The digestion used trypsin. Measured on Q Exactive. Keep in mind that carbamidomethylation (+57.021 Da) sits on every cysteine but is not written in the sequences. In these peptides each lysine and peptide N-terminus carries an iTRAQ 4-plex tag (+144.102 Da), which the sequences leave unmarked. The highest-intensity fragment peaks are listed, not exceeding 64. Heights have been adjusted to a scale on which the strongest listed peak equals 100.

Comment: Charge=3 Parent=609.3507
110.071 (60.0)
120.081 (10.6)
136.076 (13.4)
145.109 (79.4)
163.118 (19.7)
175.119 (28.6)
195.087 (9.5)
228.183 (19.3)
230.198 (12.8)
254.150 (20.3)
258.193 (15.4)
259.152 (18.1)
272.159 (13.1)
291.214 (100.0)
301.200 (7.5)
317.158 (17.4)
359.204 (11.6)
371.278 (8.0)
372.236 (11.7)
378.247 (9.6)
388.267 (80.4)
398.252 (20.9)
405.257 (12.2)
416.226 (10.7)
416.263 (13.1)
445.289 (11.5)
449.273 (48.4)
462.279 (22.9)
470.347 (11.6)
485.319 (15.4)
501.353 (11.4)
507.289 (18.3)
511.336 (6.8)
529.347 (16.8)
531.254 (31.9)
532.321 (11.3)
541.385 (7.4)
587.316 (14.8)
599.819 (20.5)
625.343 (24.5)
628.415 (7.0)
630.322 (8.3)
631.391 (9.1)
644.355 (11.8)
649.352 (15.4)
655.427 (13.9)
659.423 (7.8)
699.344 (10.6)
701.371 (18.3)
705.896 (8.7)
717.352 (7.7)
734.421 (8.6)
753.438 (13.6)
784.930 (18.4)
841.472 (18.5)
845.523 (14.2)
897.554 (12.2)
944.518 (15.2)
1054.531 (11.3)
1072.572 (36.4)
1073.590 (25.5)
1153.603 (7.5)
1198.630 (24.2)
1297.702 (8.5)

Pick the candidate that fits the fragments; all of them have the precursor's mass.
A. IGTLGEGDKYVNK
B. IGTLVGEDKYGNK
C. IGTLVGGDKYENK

Best fit: B
Matched b and y ions: 9 for A, 15 for B and 12 for C.

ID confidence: almost certain
Interpreted peaks: {"136.076": "Imm-Y", "145.109": "cleaved tag", "230.198": "a1+", "254.150": "int. GTL-H2O", "258.193": "b1+", "272.159": "int. GTL", "291.214": "y1+", "388.267": "a3+", "398.252": "b3-H2O+", "405.257": "y2+", "416.263": "b3+", "449.273": "y5++", "462.279": "y3+", "501.353": "a4+", "511.336": "b4-H2O+", "529.347": "b4+", "599.819": "y8++", "625.343": "y4+", "628.415": "b5+", "649.352": "y9++", "705.896": "y10++", "784.930": "y12++", "1198.630": "y8+", "1297.702": "y9+"}